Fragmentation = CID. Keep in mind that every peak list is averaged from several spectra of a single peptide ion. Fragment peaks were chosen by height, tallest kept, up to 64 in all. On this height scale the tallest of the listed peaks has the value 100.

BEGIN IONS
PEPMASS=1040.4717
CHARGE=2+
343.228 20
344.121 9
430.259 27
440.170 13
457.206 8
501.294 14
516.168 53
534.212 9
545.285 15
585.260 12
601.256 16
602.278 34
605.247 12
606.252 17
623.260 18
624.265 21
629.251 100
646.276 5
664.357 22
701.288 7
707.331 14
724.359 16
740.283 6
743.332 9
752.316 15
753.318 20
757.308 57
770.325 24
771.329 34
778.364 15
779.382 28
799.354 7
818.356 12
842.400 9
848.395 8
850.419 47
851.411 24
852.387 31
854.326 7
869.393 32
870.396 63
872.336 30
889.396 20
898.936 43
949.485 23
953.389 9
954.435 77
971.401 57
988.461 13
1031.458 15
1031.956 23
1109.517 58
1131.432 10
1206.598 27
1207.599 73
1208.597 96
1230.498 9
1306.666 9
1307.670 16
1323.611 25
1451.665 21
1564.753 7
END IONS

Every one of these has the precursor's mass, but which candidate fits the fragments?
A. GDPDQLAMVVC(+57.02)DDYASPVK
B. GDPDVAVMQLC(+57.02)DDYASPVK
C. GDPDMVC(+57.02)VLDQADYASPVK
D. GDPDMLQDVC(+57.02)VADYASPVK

Candidate D, GDPDMLQDVC(+57.02)VADYASPVK. Matching the b and y ions to the spectrum gives 7 for A, 7 for B, 12 for C and 20 for D.

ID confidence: confident
Explained peaks: 343.228 -> y3, 344.121 -> int(PDM), 430.259 -> y4, 457.206 -> int(PDML), 501.294 -> y5, 516.168 -> b5, 585.260 -> int(PDMLQ), 601.256 -> a6, 629.251 -> b6, 664.357 -> y6, 740.283 -> b7-NH3, 757.308 -> b7, 779.382 -> y7, 848.395 -> y15 2+, 850.419 -> y8, 851.411 -> y8 M+1, 854.326 -> b8-H2O, 872.336 -> b8, 949.485 -> y9, 953.389 -> b9-H2O, 954.435 -> y17 2+, 971.401 -> b9, 1031.458 -> precursor-H2O 2+, 1031.956 -> precursor-H2O 2+ M+1, 1109.517 -> y10, 1131.432 -> b10, 1230.498 -> b11, 1323.611 -> y12, 1451.665 -> y13, 1564.753 -> y14